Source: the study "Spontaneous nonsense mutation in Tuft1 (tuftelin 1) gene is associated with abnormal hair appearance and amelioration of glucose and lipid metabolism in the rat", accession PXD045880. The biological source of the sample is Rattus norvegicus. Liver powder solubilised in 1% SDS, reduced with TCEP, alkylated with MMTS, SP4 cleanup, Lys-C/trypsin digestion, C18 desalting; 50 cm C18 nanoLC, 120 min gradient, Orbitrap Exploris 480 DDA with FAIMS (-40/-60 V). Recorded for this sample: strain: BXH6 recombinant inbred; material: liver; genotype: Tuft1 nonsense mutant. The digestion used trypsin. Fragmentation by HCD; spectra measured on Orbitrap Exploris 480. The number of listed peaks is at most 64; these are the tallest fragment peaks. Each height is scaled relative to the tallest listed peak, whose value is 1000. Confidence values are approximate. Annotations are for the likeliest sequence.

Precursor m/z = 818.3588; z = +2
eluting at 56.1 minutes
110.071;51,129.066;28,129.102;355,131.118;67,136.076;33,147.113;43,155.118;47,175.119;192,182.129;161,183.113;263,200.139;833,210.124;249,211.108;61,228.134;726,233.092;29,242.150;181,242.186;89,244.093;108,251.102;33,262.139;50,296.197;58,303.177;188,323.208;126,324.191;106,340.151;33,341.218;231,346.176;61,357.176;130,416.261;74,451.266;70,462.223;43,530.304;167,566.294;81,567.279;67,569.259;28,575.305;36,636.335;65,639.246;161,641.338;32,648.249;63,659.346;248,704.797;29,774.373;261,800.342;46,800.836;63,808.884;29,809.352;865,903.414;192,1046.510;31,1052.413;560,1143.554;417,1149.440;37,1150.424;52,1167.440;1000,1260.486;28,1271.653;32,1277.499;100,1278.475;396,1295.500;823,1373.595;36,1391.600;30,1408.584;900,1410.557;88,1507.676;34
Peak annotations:
175.12,y1+
303.18,y2+
416.26,y3+
530.30,y4+
659.35,y5+
774.37,y6+
903.41,y7+
1052.41,y8+
1167.44,y9+
1295.50,y10+
648.25,y10++
1408.58,y11+
704.80,y11++
228.13,b2+
341.22,b3+
641.34,y5-H2O+
1277.50,y10-H2O+
1278.48,y10-NH3+
639.25,y10-H2O++
210.12,b2-H2O+
211.11,b2-NH3+
323.21,b3-H2O+
324.19,b3-NH3+
451.27,b4-H2O+
566.29,b5-H2O+
567.28,b5-NH3+
200.14,a2+
809.35,p-H2O++
242.15,int(IQ)
244.09,int(QD)
357.18,int(IQD)
Proposed peptide: QVIQDC(+45.99)EDENIQR
Posterior probability: 0.99
Mods: methylthio (MMTS) blocking on C6
Molecular formula: C64H106N20O26S2
Calculated mass: 1634.7029 Da
Precursor mass error: +0.1 ppm
Backbone bonds with an ion: 11 of 12
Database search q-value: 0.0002
Protein: Integrin alpha-1 (Itga1, P18614)
Precursor neutral mass: 1634.703 Da
Residues the ladder does not order: Q1-V2